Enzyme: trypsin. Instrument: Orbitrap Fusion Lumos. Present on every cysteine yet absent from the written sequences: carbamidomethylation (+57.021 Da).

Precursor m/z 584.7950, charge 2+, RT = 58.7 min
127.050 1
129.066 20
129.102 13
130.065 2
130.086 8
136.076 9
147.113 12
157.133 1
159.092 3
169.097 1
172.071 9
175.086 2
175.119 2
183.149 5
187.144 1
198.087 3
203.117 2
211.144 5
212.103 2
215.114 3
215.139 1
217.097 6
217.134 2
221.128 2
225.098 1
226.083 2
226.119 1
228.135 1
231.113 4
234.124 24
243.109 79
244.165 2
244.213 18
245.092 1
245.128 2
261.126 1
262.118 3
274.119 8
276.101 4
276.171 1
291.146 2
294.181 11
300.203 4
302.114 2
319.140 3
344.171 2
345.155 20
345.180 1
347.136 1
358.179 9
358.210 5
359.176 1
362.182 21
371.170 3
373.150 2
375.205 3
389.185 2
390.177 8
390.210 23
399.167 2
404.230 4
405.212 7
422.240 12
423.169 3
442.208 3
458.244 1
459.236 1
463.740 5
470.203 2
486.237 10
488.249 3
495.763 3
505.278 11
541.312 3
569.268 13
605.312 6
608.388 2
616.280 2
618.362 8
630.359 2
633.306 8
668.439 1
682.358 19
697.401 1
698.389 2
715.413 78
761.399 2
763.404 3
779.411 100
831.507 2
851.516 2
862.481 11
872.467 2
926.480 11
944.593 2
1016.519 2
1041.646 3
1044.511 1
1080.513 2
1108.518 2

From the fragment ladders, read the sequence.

At charge 2+, a precursor m/z of 584.7950 gives a neutral mass of 1167.575 Da.

We read the y series from the C-terminus, starting from water plus a proton (19.018):
y1 147.113: +128.095 = K
y2 294.181: +147.068 = F
y3 422.240: +128.059 = Q
y5 682.358: +260.118 = tentatively L/I + M(+15.99), or P + Y, order unknown
y6 779.411: +97.053 = P
y7 926.480: +147.069 = F
Going from the last y ion to the whole peptide (MH+): 242.10 = tentatively N + Q, order unknown

The b series is read from the N-terminus and starts from a proton (1.007):
b(n) 129.066: +128.059 = tentatively Q, or A + G, order unknown
b(n) 243.109: +114.043 = N
b(n) 390.177: +147.068 = F

Together the steps give <128.059>NFP<260.118>QFK, with each open stretch written as its mass.

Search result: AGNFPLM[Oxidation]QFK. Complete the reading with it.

AG weighs 128.059, for the gap of 128.059.
LM[Oxidation] weighs 260.119, for the gap of 260.118.
Peptide mass: 1167.575 Da (calculated).

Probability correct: 0.99
Matched peaks:
b2	129.07
y1-H2O	129.10
y1-NH3	130.09
y1	147.11
int. GN	172.07
int. PL-CO	183.15
int. PL	211.14
a3	215.11
int. FP-CO	217.13
b3-H2O	225.10
b3-NH3	226.08
int. NF-CO	234.12
b3	243.11
int. FP	245.13
int. LM[Oxidation]	261.13
int. NF	262.12
int. M[Oxidation]Q	276.10
y2-H2O	276.17
y2	294.18
int. GNF	319.14
int. PLM[Oxidation]	358.18
y6-CH4SO++	358.21
a4	362.18
b4-NH3	373.15
int. LM[Oxidation]Q	389.19
b4	390.18
y6++	390.21
y3-H2O	404.23
y3-NH3	405.21
y3	422.24
int. M[Oxidation]QF	423.17
y7++	463.74
b5-NH3	470.20
int. PLM[Oxidation]Q	486.24
y4-CH4SO	505.28
y5-CH4SO	618.36
int. PLM[Oxidation]QF	633.31
y5	682.36
y6-CH4SO	715.41
y6	779.41
y7-CH4SO	862.48
y7	926.48
y9-NH3	1080.51